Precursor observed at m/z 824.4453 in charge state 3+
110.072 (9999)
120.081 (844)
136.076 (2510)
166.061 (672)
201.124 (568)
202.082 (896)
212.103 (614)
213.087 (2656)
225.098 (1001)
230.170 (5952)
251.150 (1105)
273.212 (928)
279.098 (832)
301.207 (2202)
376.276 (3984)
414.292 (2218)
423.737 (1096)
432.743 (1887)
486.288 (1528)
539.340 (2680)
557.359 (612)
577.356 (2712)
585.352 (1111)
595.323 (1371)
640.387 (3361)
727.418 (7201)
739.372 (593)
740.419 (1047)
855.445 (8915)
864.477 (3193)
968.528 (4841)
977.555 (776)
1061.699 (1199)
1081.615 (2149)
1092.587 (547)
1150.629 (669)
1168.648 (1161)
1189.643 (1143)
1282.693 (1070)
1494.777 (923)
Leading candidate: [TMT6plex]-ALYYDLISNPDIHSTYK[TMT6plex], probability 0.99
Molecular formula: C109[13C]8H177N23[15N]2O33 | Mass error: -0.4 ppm | Backbone bonds with an ion: 16 of 16 | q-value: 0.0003 | Source protein: Serpin family F member 1 (SERPINF1, A0A8C0PWC9) | Protein positions: 107-123 | Neutral mass: 2470.314 Da
Fragment assignments: 110.072 is Imm-H, 136.076 is Imm-Y, 201.124 is int IS, 202.082 is int SN, 212.103 is int NP, 213.087 is int PD, 225.098 is int HS, 230.170 is intact tag, 251.150 is int IH, 273.212 is a1, 279.098 is int YD, 301.207 is b1, 376.276 is y1, 414.292 is b2, 423.737 is y5-H2O++, 432.743 is y5++, 539.340 is y2, 577.356 is b3, 595.323 is y8++, 640.387 is y3, 727.418 is y4, 740.419 is b4, 855.445 is b5, 864.477 is y5, 968.528 is b6, 977.555 is y6, 1081.615 is b7, 1092.587 is y7, 1150.629 is b8-H2O, 1168.648 is b8, 1189.643 is y8, 1282.693 is b9, 1494.777 is b11

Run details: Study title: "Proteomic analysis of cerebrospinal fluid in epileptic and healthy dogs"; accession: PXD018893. The specimen is from Canis lupus familiaris. Proteolysis: trypsin. The measurements were made on Q Exactive Plus.